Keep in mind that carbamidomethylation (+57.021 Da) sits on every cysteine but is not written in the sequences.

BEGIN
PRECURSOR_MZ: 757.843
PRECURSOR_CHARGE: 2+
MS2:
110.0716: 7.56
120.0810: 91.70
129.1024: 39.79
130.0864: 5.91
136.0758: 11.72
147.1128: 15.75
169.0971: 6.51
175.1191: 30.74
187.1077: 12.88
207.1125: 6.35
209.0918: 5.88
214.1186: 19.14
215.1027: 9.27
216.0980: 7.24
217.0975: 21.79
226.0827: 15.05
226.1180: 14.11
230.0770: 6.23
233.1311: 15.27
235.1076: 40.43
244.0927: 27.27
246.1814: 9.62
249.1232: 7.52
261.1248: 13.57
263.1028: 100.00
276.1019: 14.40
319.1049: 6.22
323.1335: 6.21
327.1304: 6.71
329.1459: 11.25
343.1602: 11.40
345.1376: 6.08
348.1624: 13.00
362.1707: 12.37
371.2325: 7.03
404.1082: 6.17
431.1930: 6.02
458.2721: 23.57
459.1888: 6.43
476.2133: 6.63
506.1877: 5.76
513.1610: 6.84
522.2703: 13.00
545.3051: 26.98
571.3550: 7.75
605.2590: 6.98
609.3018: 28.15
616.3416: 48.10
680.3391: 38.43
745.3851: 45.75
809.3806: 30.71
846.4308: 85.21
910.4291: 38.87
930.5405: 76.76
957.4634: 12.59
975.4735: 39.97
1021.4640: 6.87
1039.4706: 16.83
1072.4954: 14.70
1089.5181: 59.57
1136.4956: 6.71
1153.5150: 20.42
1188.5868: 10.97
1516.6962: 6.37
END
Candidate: FDVNETEASSLM(ox)R [99%]
Modifications: oxidation on M12
Theoretical neutral mass: 1513.6719 Da
Matched intensity: 65%
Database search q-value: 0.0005
Measured neutral mass: 1513.671 Da
Peaks accounted for: 263.1028 (b2), 120.0810 (imm F), 846.4308 (y8-CH4SO), 1089.5181 (y10-CH4SO), 616.3416 (y6-CH4SO), 745.3851 (y7-CH4SO), 235.1076 (a2), 975.4735 (y9-CH4SO), 910.4291 (y8), 680.3391 (y6), 175.1191 (y1), 809.3806 (y7), 609.3018 (y5), 545.3051 (y5-CH4SO), 458.2721 (y4-CH4SO), 1153.5150 (y10), 1039.4706 (y9), 522.2703 (y4), 362.1707 (b3), 343.1602 (VNE internal), 329.1459 (DVN internal), 1188.5868 (y11-CH4SO), 605.2590 (b5), 1021.4640 (y9-H2O), 327.1304 (NET-H2O internal), 1136.4956 (y10-NH3), 476.2133 (b4), 459.1888 (b4-NH3), 345.1376 (NET internal)

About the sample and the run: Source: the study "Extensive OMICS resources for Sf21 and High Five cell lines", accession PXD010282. The study's record names Spodoptera frugiperda and Trichoplusia ni. Proteolysis: trypsin. Charge deconvolution was applied to those fragments whose charge was readable.